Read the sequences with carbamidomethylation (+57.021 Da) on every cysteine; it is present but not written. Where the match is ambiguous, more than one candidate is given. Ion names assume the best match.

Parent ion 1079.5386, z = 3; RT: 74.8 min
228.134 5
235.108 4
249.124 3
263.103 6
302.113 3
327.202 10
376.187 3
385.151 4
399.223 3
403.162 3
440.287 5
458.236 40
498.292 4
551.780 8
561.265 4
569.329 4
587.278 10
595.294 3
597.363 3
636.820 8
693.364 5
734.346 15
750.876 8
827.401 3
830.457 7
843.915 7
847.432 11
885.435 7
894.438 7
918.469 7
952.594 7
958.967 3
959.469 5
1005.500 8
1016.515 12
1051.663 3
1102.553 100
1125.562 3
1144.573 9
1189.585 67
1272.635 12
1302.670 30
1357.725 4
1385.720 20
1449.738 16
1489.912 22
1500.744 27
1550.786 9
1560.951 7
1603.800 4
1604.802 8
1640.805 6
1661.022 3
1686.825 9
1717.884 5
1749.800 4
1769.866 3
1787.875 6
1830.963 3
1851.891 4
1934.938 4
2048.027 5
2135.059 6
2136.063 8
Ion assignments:
228.134 internal LN
235.108 a2
249.124 internal TF
263.103 b2
302.113 internal DW
376.187 b3
385.151 internal DWT-H2O
403.162 internal DWT
458.236 y4
551.780 y10++
561.265 b5
587.278 y5
595.294 y11++
636.820 b11++
693.364 b12++
734.346 y6
750.876 b13++
830.457 b7
843.915 b14++
847.432 y7
885.435 b15-H2O++
894.438 b15++
918.469 y8
958.967 b16-H2O++
959.469 b16-NH3++
1005.500 y9
1016.515 b9
1102.553 y10
1144.573 b10
1189.585 y11
1272.635 b11
1302.670 y12
1357.725 a12
1385.720 b12
1449.738 y13
1500.744 b13
1550.786 y14
1686.825 b14
1769.866 b15-H2O
1787.875 b15
1851.891 y16
1934.938 b16
2048.027 b17
2135.059 b18
2136.063 b18 M+1
Call: DFLNALRGEQQIDWTFLSPSALFEPGER, very high
PTMs: none
Formula: C147H218N38O45
Mass error: +0.0 ppm
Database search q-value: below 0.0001
Taxon: Cupriavidus necator
Order not fixed by the main ion series: D1-F2, N4-A5, L6-R7, G8-E9, P25-R28

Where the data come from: Biological source: Cupriavidus necator H16. The digesting enzyme was trypsin. Instrument = Q Exactive HF; fragmentation = HCD.